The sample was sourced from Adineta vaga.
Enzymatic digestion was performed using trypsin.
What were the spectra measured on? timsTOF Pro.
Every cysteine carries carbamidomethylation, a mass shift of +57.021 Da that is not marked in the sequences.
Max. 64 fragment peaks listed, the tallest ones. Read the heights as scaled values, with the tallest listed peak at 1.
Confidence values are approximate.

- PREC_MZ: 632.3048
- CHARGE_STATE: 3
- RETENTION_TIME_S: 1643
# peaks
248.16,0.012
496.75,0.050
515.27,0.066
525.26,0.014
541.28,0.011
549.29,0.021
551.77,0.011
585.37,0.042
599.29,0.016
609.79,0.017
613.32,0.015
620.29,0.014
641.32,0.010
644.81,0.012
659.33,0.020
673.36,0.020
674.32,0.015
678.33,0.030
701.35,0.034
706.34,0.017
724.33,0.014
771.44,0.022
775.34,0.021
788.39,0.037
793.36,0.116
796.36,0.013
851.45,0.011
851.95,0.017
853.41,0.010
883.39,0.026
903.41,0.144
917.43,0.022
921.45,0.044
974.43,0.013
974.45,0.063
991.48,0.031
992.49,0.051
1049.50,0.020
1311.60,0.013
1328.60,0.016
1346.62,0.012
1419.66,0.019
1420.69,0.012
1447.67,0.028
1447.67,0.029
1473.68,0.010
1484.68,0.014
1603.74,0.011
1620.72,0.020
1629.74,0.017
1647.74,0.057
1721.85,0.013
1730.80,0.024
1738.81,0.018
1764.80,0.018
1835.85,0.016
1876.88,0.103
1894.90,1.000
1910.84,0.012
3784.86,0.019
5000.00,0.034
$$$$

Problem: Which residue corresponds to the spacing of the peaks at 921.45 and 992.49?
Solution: The separation is 71.04, consistent with alanine (A) at residue mass 71.04.

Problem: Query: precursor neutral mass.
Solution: Mass (neutral) 1893.893 Da, computed as (m/z − 1.00728) × 3.

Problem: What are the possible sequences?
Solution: RPFNWSDAKDETAETK
Estimated confidence: 99%
Alternative assignments: none

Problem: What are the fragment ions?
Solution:
- y2, 248.16
- y9++, 496.75
- b4, 515.27
- y5, 549.29
- b9++, 551.77
- a5, 673.36
- y6, 678.33
- b5, 701.35
- b12++, 724.33
- y7-H2O, 775.34
- b6, 788.39
- y7, 793.36
- b7, 903.41
- y8, 921.45
- b8, 974.45
- y9, 992.49
- b11-H2O, 1328.60
- b11, 1346.62
- a12, 1419.66
- b12, 1447.67
- b14-H2O, 1629.74
- b14, 1647.74
- b15-H2O, 1730.80
- y15, 1738.81
- prec, 1894.90
Probably mixed in: GHLGHFGPNHAADPIVTR, charge 3, m/z 632.66; its peaks: y5 585.37, b7 706.34, y7 771.44, b13 1311.60, b17 1721.85